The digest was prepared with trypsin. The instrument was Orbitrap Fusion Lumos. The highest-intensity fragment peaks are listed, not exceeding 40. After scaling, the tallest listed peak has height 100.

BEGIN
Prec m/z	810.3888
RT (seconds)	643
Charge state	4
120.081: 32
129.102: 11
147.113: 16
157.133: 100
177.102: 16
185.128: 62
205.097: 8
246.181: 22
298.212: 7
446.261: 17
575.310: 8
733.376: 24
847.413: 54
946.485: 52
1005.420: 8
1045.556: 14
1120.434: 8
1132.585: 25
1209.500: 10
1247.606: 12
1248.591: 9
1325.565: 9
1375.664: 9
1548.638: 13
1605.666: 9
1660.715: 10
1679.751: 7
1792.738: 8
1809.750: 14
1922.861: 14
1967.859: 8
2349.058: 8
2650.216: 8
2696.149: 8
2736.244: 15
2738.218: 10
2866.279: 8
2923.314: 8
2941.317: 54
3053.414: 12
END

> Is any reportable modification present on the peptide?
No, none to report.

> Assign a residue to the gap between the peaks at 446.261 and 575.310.
It works out to 129.049, which fits glutamate (E) (residue mass 129.043).

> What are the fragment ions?
- 147.113: y(1)
- 246.181: y(2)
- 446.261: y(4)
- 575.310: y(5)
- 733.376: y(7)
- 847.413: y(8)
- 946.485: y(9)
- 1045.556: y(10)
- 1132.585: y(11)
- 1247.606: y(12)
- 1375.664: y(13)
- 2349.058: y(21)
- 2650.216: y(24)
- 2941.317: y(27)
- 185.128: b(2)
- 298.212: b(3)
- 129.102: y(1)-H2O
- 2866.279: y(26)-H2O
- 2923.314: y(27)-H2O
- 157.133: a(2)
- 177.102: int(GF-CO)
- 205.097: int(GF)
- 120.081: imm(F)

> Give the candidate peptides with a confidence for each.
ALLGFSSDVTDREDDKNQDSVVNGTEAEVK (very high)

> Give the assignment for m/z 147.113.
The peak at m/z 147.113 comes from y(1), that is, the last residue (K), charge 1+.

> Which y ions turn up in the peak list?
y1, y2, y4, y5, y7, y8, y9, y10, y11, y12, y13, y21, y24 and y27.